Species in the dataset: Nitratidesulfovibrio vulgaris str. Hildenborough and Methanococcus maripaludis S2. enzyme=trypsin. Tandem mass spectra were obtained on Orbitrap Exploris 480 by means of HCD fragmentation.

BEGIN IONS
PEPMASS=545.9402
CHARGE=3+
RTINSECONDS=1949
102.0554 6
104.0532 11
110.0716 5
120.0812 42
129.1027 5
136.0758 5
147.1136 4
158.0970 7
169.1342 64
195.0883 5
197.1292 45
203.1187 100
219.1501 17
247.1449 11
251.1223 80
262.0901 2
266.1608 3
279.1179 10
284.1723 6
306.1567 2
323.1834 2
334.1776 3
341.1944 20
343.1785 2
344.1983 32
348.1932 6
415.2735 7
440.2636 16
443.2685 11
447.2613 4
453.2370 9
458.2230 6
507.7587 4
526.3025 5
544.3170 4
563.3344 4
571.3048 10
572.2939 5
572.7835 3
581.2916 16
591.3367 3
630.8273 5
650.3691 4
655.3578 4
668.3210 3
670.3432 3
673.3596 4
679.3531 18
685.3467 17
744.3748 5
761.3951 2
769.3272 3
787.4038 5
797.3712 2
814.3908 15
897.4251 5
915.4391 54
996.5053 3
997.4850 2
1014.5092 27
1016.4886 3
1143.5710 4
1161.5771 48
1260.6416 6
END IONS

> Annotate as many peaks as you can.
  147.1136 y1 +K
  284.1723 y2 +H
  341.1944 y3 +G
  440.2636 y4 +V
  571.3048 y5 +M
  685.3467 y6 +N
  343.1785 y6++
  814.3908 y7 +E
  915.4391 y8 +T
  458.2230 y8++
  1014.5092 y9 +V
  507.7587 y9++
  1161.5771 y10 +F
  581.2916 y10++
  1260.6416 y11 +V
  630.8273 y11++
  679.3531 y12++ +P
  453.2370 y12+++
  279.1179 b2 +FM
  129.1027 y1-H2O
  266.1608 y2-H2O
  323.1834 y3-H2O
  668.3210 y6-NH3
  797.3712 y7-NH3
  897.4251 y8-H2O
  996.5053 y9-H2O
  997.4850 y9-NH3
  1143.5710 y10-H2O
  572.7835 y10-NH3++
  670.3432 y12-H2O++
  251.1223 a2
  169.1342 int(PV-CO)
  195.0883 int(GH)
  197.1292 int(PV)
  219.1501 int(VF-CO)
  247.1449 int(VF)
  344.1983 int(PVF)
  348.1932 int(FVT)
  443.2685 int(PVFV)
  447.2613 int(VFVT)
  544.3170 int(PVFVT)
  673.3596 int(PVFVTE)
  102.0554 imm(E)
  104.0532 imm(M)
  110.0716 imm(H)
  120.0812 imm(F)

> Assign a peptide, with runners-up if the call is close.
FMPVFVTENMVGHK 0.99